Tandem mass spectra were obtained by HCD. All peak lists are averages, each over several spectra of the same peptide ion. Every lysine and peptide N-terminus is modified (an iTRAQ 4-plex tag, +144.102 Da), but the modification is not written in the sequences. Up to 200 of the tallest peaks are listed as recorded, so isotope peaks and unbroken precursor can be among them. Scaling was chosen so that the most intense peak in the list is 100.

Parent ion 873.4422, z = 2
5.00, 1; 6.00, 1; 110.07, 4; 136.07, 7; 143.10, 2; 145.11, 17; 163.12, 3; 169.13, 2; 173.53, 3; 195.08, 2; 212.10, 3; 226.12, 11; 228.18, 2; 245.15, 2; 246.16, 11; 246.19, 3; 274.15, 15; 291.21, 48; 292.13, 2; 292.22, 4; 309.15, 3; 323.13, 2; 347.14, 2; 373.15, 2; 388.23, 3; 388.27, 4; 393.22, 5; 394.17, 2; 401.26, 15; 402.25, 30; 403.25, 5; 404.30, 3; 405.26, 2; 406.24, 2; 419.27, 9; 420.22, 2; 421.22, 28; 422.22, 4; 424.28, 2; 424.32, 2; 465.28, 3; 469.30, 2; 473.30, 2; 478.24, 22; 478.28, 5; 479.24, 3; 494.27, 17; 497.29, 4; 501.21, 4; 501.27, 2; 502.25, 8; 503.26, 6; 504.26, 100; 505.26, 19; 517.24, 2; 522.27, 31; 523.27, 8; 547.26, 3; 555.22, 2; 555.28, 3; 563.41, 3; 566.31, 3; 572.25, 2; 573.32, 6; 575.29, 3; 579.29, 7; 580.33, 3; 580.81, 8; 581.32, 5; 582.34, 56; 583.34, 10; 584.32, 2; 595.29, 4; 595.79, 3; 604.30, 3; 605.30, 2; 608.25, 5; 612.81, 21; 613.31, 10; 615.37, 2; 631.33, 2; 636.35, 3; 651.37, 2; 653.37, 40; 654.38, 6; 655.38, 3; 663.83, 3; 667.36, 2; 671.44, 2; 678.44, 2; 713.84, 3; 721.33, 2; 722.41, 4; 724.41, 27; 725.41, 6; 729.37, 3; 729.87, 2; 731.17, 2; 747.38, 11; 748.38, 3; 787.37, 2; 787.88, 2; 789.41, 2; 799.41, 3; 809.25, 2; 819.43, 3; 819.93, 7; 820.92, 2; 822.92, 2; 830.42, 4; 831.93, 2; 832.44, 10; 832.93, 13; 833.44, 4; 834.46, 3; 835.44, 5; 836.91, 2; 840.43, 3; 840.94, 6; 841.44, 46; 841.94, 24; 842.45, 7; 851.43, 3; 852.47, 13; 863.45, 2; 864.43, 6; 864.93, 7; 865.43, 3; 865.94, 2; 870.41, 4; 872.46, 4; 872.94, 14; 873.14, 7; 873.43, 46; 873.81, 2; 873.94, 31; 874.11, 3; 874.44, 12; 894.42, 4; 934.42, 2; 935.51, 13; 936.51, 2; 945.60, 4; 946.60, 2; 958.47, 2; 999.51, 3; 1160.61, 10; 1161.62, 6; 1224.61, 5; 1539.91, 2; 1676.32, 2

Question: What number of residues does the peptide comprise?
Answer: Length: 12 residues.

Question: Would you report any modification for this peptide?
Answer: Yes, this peptide has oxidation on M6.

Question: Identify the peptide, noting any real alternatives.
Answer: {"EFTPQM[Oxidation]QAAYQK": "99%"}

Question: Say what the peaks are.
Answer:
- 136.07: imm(Y)
- 145.11: whole tag
- 226.12: int. PQ
- 246.16: a1
- 274.15: b1
- 291.21: y1
- 292.13: int. YQ
- 292.22: y1 iso1
- 347.14: int. M[Oxidation]QA
- 373.15: int. PQM[Oxidation]
- 393.22: a2
- 401.26: y2-H2O
- 402.25: y2-NH3
- 403.25: y2-NH3 iso1
- 419.27: y2
- 421.22: b2
- 422.22: b2 iso1
- 494.27: a3
- 501.21: int. PQM[Oxidation]Q
- 504.26: b3-H2O
- 505.26: b3-H2O iso1
- 522.27: b3
- 523.27: b3 iso1
- 572.25: int. PQM[Oxidation]QA
- 580.81: y9-CH4SO++
- 581.32: y9-CH4SO++ iso1
- 582.34: y3
- 583.34: y3 iso1
- 604.30: y9-NH3++
- 612.81: y9++
- 613.31: y9++ iso1
- 636.35: y4-NH3
- 653.37: y4
- 654.38: y4 iso1
- 655.38: y4 iso2
- 724.41: y5
- 725.41: y5 iso1
- 729.37: b5-H2O
- 747.38: b5
- 748.38: b5 iso1
- 830.42: b6-CH4SO
- 835.44: y6-NH3
- 841.44: precursor-CH4SO++
- 841.94: precursor-CH4SO++ iso1
- 842.45: precursor-CH4SO++ iso2
- 852.47: y6
- 864.43: precursor-H2O++
- 864.93: precursor-H2O++ iso1
- 865.43: precursor-H2O++ iso2
- 865.94: precursor-H2O++ iso3
- 873.43: precursor++
- 873.94: precursor++ iso1
- 874.44: precursor++ iso2
- 894.42: b6
- 935.51: y7-CH4SO
- 936.51: y7-CH4SO iso1
- 958.47: b7-CH4SO
- 999.51: y7
- 1160.61: y9-CH4SO
- 1161.62: y9-CH4SO iso1
- 1224.61: y9